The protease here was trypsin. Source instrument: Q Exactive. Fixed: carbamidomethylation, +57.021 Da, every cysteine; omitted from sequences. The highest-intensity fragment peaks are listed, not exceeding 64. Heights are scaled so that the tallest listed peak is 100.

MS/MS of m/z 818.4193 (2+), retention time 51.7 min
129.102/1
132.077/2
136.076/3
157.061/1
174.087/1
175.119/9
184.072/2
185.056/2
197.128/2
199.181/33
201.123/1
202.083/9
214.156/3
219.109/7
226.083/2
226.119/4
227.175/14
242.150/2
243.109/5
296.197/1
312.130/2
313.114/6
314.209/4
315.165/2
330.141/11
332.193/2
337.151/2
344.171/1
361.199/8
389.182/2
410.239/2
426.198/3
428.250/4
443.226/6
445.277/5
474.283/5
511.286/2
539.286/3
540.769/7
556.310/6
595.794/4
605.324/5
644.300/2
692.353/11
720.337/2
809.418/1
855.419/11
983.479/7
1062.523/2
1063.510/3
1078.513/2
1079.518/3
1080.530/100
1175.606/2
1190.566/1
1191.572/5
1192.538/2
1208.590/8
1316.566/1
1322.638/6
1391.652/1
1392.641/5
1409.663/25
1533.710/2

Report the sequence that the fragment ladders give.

Precursor: m/z 818.4193; charge: 2+; neutral mass: 1634.824 Da.

y ladder from the C-terminus, baseline water + proton = 19.018:
y1 175.119: +156.101 = R
y2 361.199: +186.080 = W
y3 474.283: +113.084 = L/I
y4 605.324: +131.041 = M
y5 692.353: +87.029 = S
y6 855.419: +163.066 = Y
y7 983.479: +128.060 = Q
y8 1080.530: +97.051 = P
y9 1208.590: +128.060 = Q
y10 1322.638: +114.048 = N
y11 1409.663: +87.025 = S
Step from the last y ion to MH+: 226.17 = a gap consistent with L/I + L/I

Starting from a proton (1.007), the b series reads from the N-terminus:
b2 227.175: +226.168 = a gap consistent with L/I + L/I
b3 314.209: +87.034 = S
b4 428.250: +114.041 = N
b5 556.310: +128.060 = Q

That gives <226.168>SNQPQYSMLWR; these steps do not settle the rest. Leu and Ile weigh the same, so both are written L.

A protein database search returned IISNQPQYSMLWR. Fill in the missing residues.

226.168: II, 226.168 by calculation
Whole peptide: calculated 1634.824 Da, measured 1634.824.

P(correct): 99%
What each peak is: immonium Y (136.076); int(SN-CO) (174.087); y1 (175.119); int(SN-H2O) (184.072); a2 (199.181); int(IS) (201.123); int(SN) (202.083); int(QP) (226.119); b2 (227.175); int(NQ) (243.109); b3-H2O (296.197); int(SNQ-H2O) (312.130); b3 (314.209); int(ISN) (315.165); int(SNQ) (330.141); y2-NH3 (344.171); y2 (361.199); int(PQY) (389.182); b4-H2O (410.239); b4 (428.250); int(ISNQ) (443.226); y3 (474.283); b5-NH3 (539.286); y8^2 (540.769); b5 (556.310); y9-H2O^2 (595.794); y4 (605.324); y5 (692.353); int(PQYSML) (720.337); precursor-H2O^2 (809.418); y6 (855.419); y7 (983.479); y8-H2O (1062.523); y8-NH3 (1063.510); y8 (1080.530); y9-NH3 (1191.572); y9 (1208.590); y10 (1322.638); y11-H2O (1391.652); y11-NH3 (1392.641); y11 (1409.663)